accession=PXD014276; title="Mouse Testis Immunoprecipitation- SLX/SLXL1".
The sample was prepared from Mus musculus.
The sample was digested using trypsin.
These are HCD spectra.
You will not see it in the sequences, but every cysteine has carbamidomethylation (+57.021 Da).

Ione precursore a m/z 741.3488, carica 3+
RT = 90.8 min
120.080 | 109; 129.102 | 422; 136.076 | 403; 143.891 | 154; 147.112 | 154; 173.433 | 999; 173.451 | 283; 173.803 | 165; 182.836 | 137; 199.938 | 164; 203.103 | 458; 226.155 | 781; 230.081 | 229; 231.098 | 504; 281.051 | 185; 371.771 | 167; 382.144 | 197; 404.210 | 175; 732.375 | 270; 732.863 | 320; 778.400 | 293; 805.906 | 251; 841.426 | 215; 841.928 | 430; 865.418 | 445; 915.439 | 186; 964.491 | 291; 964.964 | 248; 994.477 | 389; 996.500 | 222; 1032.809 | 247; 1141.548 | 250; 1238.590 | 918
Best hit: TEYM(ox)AFPKPFESSSSLGAEK (prob. 99%)
Chemical formula: C99H148N22O34S; Precursor mass error: -0.1 ppm; Matched intensity: 63%; Bonds covered: 11 of 19; Protein match: Pericentriolar material 1 protein (Pcm1, Q9R0L6); Order not shown by the fragments: T1-E2, Y3-M4, P7-K8, S13-L16, G17-E19
Interpreted peaks: {"y1+": 147.11, "y4+": 404.21, "y8+": 778.40, "y9+": 865.42, "y10+": 994.48, "y11+": 1141.55, "y12+": 1238.59, "y14++": 732.38, "y15++": 805.91, "y16++": 841.43, "b2+": 231.10, "y1-H2O+": 129.10, "a2+": 203.10, "internal-PK": 226.16, "internal-YM(ox)A": 382.14, "Imm-F": 120.08, "Imm-Y": 136.08, "y16++ isotope": 841.93}